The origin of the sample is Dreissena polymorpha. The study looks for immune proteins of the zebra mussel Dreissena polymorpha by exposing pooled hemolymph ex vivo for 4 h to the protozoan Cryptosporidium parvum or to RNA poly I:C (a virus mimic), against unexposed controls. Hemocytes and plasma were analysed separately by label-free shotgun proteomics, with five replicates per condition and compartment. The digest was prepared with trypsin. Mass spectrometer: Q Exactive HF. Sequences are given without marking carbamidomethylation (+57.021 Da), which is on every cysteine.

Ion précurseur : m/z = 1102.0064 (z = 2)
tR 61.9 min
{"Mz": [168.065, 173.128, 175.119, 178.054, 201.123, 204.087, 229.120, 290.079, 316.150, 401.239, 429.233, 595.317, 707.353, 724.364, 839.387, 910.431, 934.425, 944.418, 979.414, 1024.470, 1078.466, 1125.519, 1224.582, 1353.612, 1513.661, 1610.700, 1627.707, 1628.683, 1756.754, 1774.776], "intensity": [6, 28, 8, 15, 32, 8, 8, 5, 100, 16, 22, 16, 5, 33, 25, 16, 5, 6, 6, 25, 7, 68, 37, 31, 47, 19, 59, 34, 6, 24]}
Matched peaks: {"y4": 595.317, "y5 +E": 724.364, "y6 +D": 839.387, "y7 +A": 910.431, "y8 +N": 1024.470, "y9 +T": 1125.519, "y10 +V": 1224.582, "y11 +E": 1353.612, "y12 +C": 1513.661, "y13 +N": 1627.707, "y14 +F": 1774.776, "y15^2 +L": 944.418, "b2 +SL": 201.123, "b3 +D": 316.150, "b4 +L": 429.233, "b8": 979.414, "y13-NH3": 1610.700, "y14-H2O": 1756.754, "a2": 173.128, "a4": 401.239, "internal-LD": 229.120, "internal-CE": 290.079}
Suggested sequence: SLDLFNCEVTNADEYREK (almost certain, 99%)
Molecular formula: C93H143N25O35S; Calculated mass: 2201.9899 Da; Residues whose order the peaks leave open: S1-L2, Y15-K18